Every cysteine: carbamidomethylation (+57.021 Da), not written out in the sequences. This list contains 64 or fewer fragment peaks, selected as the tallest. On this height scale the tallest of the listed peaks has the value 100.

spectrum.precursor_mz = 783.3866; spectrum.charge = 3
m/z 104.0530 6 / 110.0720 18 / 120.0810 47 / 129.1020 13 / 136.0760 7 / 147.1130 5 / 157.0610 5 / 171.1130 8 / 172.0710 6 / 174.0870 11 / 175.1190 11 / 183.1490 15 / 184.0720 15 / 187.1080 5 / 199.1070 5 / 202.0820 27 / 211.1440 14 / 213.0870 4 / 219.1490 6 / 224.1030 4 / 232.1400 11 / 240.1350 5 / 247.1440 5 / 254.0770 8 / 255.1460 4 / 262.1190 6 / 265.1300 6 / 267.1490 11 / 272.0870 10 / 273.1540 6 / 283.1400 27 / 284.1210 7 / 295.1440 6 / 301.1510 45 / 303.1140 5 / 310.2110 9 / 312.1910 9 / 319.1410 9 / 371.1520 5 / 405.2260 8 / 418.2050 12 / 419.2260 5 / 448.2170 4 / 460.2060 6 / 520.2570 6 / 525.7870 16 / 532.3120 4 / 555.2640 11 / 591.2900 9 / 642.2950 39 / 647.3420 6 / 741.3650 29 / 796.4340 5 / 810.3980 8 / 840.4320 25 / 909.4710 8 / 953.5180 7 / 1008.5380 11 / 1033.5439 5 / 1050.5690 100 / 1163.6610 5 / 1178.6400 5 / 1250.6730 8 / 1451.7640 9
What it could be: {"NSVFFNGMGGSSLPIVVSHGEGR": "99%"}
Modifications: none; Precursor error: +0.0 ppm; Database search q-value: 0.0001; From protein: Phosphoribosylformylglycinamidine synthase (NCU08685, Q7S8V0); Residues: 1236-1258; Organism: Neurospora crassa; Measured neutral mass: 2347.138 Da; Residues the ladder does not order: N1-S2, F5-M8, G9-S12, G20-E21
Fragment matches: y10 1050.57, F immonium 120.08, b3 301.15, y6 642.30, y7 741.37, b3-H2O 283.14, b2 202.08, y8 840.43, H immonium 110.07, y10²⁺ 525.79, int. LP-CO 183.15, b2-H2O 184.07, int. LP 211.14, y4 418.21, y1 175.12, a2 174.09, y5 555.26, y2 232.14, int. FF-CO 267.15, y15 1451.76, int. PIV 310.21, int. FNG 319.14, b3-NH3 284.12, y9 953.52, int. FN 262.12, int. NG 172.07, M immonium 104.05, int. FF 295.14, int. VF-CO 219.15, a3 273.15, int. NGM 303.11, y11 1163.66, y10-NH3 1033.54, int. SV 187.11, int. VF 247.14, b4 448.22

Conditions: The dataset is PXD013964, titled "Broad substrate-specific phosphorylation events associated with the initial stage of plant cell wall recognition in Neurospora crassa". The specimen is from Neurospora crassa. Experimental condition: strain: FGSC 2489; genotype: wild type; medium: Vogel's salts, pre-grown on 2% sucrose; treatment: glucomannodextrins; dose: 2 mM; time: 2 minute. The enzyme used for digestion was trypsin. Tandem mass spectra were obtained on Q Exactive.